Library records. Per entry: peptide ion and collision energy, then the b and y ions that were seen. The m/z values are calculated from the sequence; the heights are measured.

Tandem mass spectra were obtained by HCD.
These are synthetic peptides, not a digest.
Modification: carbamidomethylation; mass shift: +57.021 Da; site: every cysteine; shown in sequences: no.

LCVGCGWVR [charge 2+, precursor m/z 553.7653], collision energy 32
175.119	100	y1
274.122	470	b2
274.187	30	y2
339.163	10	y5++
373.190	30	b3
460.267	30	y3
497.223	80	y8++
517.288	100	y4
677.319	110	y5
734.340	889	y6
833.409	999	y7
993.439	180	y8

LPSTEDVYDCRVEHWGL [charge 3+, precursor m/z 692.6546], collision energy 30
132.102	333	y1
189.123	98	y2
211.144	411	b2
298.176	157	b3
375.203	372	y3
512.262	274	y4
528.756	647	y8++
643.293	235	b6
667.801	157	y10++
717.335	372	y11++
774.849	294	y12++
782.851	137	b13++
839.370	333	y13++
851.380	392	b14++
889.894	549	y14++
933.410	999	y15++
981.936	392	y16++
1334.595	255	y10

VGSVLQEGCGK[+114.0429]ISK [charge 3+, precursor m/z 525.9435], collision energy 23
147.113	40	y1
157.097	150	b2
234.145	70	y2
244.129	90	b3
343.198	40	b4
347.229	30	y3
403.713	20	y6++
432.224	50	y7++
456.282	60	b5
496.745	50	y8++
560.774	120	y9++
584.340	40	b6
615.301	20	b11++
617.316	400	y10++
646.388	90	y5
710.367	480	y12++
738.877	999	y13++
806.419	50	y6
863.440	140	y7
992.483	140	y8
1120.542	50	y9

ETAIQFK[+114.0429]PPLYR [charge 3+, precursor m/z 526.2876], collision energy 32
175.119	40	y1
274.663	30	y4++
302.135	30	b3
323.190	180	y5++
338.182	20	y2
415.219	20	b4
444.259	40	y6++
451.266	30	y3
517.793	20	y7++
543.277	10	b5
548.319	320	y4
645.372	999	y5
690.346	10	b6
887.510	30	y6
1034.578	30	y7